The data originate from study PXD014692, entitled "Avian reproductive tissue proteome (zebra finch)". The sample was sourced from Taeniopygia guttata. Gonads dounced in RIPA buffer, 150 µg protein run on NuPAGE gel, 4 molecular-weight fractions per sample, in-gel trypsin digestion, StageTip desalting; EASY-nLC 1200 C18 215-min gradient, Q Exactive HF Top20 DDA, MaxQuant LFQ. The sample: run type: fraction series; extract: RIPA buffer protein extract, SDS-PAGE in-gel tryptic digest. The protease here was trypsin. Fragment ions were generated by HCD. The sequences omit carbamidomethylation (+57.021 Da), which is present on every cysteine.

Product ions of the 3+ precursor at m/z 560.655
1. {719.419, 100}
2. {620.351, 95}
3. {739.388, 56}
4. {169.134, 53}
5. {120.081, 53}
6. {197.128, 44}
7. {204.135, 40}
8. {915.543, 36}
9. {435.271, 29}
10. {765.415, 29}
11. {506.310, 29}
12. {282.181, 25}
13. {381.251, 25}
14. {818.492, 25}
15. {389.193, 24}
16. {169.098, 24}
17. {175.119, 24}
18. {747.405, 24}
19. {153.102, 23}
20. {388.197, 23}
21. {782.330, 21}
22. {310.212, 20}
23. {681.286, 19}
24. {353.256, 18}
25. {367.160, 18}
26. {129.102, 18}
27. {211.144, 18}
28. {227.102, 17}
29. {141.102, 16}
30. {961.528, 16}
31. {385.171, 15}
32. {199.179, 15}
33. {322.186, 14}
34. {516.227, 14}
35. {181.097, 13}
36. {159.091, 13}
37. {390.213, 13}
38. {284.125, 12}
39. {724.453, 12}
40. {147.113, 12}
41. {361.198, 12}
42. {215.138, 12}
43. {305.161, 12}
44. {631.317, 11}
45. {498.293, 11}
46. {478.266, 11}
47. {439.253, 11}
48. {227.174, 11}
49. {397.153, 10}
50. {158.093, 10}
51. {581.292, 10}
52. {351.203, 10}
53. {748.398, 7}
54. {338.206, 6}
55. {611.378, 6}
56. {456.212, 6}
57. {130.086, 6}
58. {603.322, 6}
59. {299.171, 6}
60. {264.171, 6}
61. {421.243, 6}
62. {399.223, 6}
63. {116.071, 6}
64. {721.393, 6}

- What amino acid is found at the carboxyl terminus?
  The residue is arginine (R).

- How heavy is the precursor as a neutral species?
  Taking the proton mass 1.00728 off the m/z and then multiplying by 3 gives 1678.943 Da.

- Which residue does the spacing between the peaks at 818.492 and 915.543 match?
  The difference is 97.051, which corresponds to proline (P), residue mass 97.053.

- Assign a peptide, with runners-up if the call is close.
  1. APLVPEGTPVVNALFR: almost certain

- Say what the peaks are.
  {"175.119": "y1 +R", "322.186": "y2 +F", "435.271": "y3 +L", "506.310": "y4 +A", "620.351": "y5 +N", "719.419": "y6 +V", "818.492": "y7 +V", "915.543": "y8 +P", "169.098": "b2 +AP", "282.181": "b3 +L", "381.251": "b4 +V", "765.415": "b8", "961.528": "b10 +PV", "158.093": "y1-17", "305.161": "y2-17", "603.322": "y5-17", "264.171": "b3-18", "747.405": "b8-18", "141.102": "a2", "353.256": "a4", "169.134": "int VP-28", "197.128": "int VP", "211.144": "int PL", "227.102": "int PE", "284.125": "int PEG", "299.171": "int NAL", "310.212": "int PLV", "385.171": "int PEGT", "439.253": "int LVPE", "581.292": "int PEGTPV", "120.081": "F immonium"}

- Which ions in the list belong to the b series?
  b2, b3, b4, b8 and b10.

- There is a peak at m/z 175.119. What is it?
  Peak m/z 175.119 -> y1: the last residue (R), charge 1+.

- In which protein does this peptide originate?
  inositol-3-phosphate synthase (ISYNA1, A0A674GQI4), residues 463 to 478.

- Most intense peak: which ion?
  The identity of the m/z 719.419 peak is y6: the last 6 residues (VNALFR), charge 1+.